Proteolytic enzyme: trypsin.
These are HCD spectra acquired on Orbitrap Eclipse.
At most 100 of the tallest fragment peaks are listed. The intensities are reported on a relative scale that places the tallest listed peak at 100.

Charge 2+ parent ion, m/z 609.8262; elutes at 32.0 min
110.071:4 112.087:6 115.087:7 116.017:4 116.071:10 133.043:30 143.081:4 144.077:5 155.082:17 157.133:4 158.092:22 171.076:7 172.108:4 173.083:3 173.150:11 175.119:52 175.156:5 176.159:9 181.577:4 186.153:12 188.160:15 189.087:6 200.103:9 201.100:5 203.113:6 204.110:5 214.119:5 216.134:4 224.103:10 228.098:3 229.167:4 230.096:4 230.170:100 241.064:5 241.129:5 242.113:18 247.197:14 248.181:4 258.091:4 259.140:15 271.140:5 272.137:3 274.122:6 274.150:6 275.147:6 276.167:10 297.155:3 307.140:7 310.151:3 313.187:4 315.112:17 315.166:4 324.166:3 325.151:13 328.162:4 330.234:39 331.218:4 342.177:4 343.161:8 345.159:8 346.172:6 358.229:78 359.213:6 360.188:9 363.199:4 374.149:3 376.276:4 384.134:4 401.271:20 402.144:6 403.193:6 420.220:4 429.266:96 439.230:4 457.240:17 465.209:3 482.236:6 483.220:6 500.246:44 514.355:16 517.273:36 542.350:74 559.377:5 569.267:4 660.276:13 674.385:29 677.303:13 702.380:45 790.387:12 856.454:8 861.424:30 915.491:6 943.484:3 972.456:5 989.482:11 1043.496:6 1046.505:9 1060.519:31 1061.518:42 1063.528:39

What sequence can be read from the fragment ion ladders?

Charge 2+ and m/z 609.8262 put the neutral mass of the precursor at 1217.638 Da.

In the y series, reading runs from the C-terminus and begins at water plus a proton (19.018):
y1 175.119: +156.101 = R
y2 276.167: +101.048 = T
y3 363.199: +87.032 = S
y4 420.220: +57.021 = G
y5 517.273: +97.053 = P
y6 677.303: +160.030 = C(+57.02)
y7 790.387: +113.084 = L/I
y8 861.424: +71.037 = A
From the last y ion to the intact peptide (MH+): 357.22 = Q with the terminal +229.16

Stepping through the b ions from the N-terminus, beginning from a proton (1.007):
b1 358.229: +357.222 = Q with the terminal +229.16
b2 429.266: +71.037 = A
b3 542.350: +113.084 = L/I
b4 702.380: +160.030 = C(+57.02)
b6 856.454: +154.074 = maybe G + P; order not shown
b7 943.484: +87.030 = S
Whole peptide (MH+, less water) minus the last b ion: 257.15 = maybe R + T; order not shown

The assignment is [TMT6plex]-QALC[Carbamidomethyl]PGSTR, and calculation gives its mass as 1217.639 Da. Caveat: nothing in these steps tells L from I.

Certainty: high, 99%
Ions assigned: 112.087 is imm R-NH3, 133.043 is imm C(cam), 155.082 is internal PG, 158.092 is y1-NH3, 171.076 is internal ST-H2O, 175.119 is y1, 189.087 is internal ST, 224.103 is internal PGS-H2O, 230.096 is internal C[Carbamidomethyl]P-CO, 230.170 is tag ion, 242.113 is internal PGS, 258.091 is internal C[Carbamidomethyl]P, 259.140 is y5++, 274.122 is internal LC[Carbamidomethyl], 276.167 is y2, 315.112 is internal C[Carbamidomethyl]PG, 330.234 is a1, 343.161 is internal PGST, 345.159 is internal ALC[Carbamidomethyl], 346.172 is y3-NH3, 358.229 is b1, 363.199 is y3, 401.271 is a2, 402.144 is internal C[Carbamidomethyl]PGS, 403.193 is y4-NH3, 420.220 is y4, 429.266 is b2, 500.246 is y5-NH3, 514.355 is a3, 517.273 is y5, 542.350 is b3, 660.276 is y6-NH3, 674.385 is a4, 677.303 is y6, 702.380 is b4, 790.387 is y7, 856.454 is b6, 861.424 is y8, 915.491 is a7, 943.484 is b7